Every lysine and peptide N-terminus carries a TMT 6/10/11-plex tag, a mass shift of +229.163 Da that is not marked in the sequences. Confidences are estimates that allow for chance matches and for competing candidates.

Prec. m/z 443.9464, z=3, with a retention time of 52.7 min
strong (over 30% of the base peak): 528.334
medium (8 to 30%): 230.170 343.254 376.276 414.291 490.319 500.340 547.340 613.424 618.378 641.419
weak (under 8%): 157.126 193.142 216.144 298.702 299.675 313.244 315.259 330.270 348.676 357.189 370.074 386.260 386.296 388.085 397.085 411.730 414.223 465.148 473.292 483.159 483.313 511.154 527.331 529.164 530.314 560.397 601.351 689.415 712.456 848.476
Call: LANIAAGNK (very strong, 99%)
Modified residues: only the fixed ones
Theoretical neutral mass: 1328.8182 Da
Precursor mass error: -0.6 ppm
Backbone bonds with an ion: 8 of 8
Stretches of unproven order: none
Ions assigned: y1 at 376.276 | y2 at 490.319 | y3 at 547.340 | y4 at 618.378 | y5 at 689.415 | b1 at 343.254 | b2 at 414.291 | b3 at 528.334 | b4 at 641.419 | b5 at 712.456 | y2-NH3 at 473.292 | y3-NH3 at 530.314 | y4-NH3 at 601.351 | a1 at 315.259 | a2 at 386.296 | a3 at 500.340 | a4 at 613.424 | tag ion at 230.170

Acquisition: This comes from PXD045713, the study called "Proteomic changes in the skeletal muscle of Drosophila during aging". Sample origin: Drosophila melanogaster. Enzyme: trypsin. Recorded with HCD fragmentation (instrument: Orbitrap Fusion).